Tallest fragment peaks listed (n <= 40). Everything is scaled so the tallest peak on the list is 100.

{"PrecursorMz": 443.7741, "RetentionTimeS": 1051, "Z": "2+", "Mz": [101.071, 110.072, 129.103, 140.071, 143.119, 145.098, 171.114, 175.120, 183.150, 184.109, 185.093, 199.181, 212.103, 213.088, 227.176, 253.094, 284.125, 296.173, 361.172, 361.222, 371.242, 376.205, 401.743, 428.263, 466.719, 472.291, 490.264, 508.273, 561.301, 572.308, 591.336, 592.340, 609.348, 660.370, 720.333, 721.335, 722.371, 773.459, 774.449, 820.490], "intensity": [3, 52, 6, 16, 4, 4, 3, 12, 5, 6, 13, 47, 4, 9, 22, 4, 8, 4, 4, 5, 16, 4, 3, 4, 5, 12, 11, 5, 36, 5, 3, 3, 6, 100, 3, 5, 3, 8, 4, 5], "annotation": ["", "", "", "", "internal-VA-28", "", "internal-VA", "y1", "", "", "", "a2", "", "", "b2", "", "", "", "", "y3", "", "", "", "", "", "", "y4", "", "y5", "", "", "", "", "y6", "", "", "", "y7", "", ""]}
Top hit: LIVAESVR (99%)
Modifications: none; Monoisotopic mass: 885.5284 Da; Mass error: +5.9 ppm; Explained intensity: 53%; Backbone bonds with an ion: 6 of 7; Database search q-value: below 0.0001; Protein match: Molybdenum ABC transporter, periplasmic molybdenum-binding protein (modA, Q72FN6); Taxon: Nitratidesulfovibrio vulgaris; Measured neutral mass: 885.534 Da

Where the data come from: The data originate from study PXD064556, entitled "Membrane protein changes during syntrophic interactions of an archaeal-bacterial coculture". Species listed for the study: Nitratidesulfovibrio vulgaris str. Hildenborough and Methanococcus maripaludis S2. Experimental condition: material: whole cells; medium: CCMA medium, anaerobic, 37 °C; time: stationary phase. Enzyme used for proteolysis: trypsin. Run on Orbitrap Exploris 480, fragmented with HCD.